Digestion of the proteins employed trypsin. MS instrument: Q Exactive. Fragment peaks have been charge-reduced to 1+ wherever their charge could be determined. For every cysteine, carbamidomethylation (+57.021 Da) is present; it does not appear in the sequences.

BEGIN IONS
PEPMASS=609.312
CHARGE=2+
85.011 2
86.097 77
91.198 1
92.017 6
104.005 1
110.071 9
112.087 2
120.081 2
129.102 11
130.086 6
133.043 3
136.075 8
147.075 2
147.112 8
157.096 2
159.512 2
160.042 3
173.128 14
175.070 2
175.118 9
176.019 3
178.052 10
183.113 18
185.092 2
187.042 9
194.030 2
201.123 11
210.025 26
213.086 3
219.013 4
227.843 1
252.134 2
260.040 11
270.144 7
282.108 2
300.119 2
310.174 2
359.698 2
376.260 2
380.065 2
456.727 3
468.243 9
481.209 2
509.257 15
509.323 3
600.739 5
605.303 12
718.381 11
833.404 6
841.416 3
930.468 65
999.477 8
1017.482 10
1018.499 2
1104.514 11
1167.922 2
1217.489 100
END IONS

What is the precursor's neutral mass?
Taking the proton mass 1.00728 off the m/z and then multiplying by 2 gives 1216.609 Da.

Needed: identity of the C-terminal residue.
K (lysine).

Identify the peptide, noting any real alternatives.
1. ISSPDIHGTYK [99%]

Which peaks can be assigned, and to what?
* 86.097 = imm. L/I
* 110.071 = imm. H
* 129.102 = y_1-H2O
* 130.086 = y_1-NH3
* 136.075 = imm. Y
* 147.075 = int SS-CO
* 147.112 = y_1
* 157.096 = int SP-CO
* 173.128 = a_2
* 175.070 = int SS
* 183.113 = b_2-H2O
* 185.092 = int SP
* 201.123 = b_2
* 213.086 = int PD
* 270.144 = b_3-H2O
* 282.108 = int SPD-H2O
* 300.119 = int SPD
* 310.174 = y_2
* 359.698 = y_6²⁺
* 456.727 = y_8-H2O²⁺
* 468.243 = y_4
* 509.257 = y_9²⁺
* 605.303 = y_5
* 718.381 = y_6
* 833.404 = y_7
* 930.468 = y_8
* 999.477 = y_9-H2O
* 1017.482 = y_9
* 1104.514 = y_10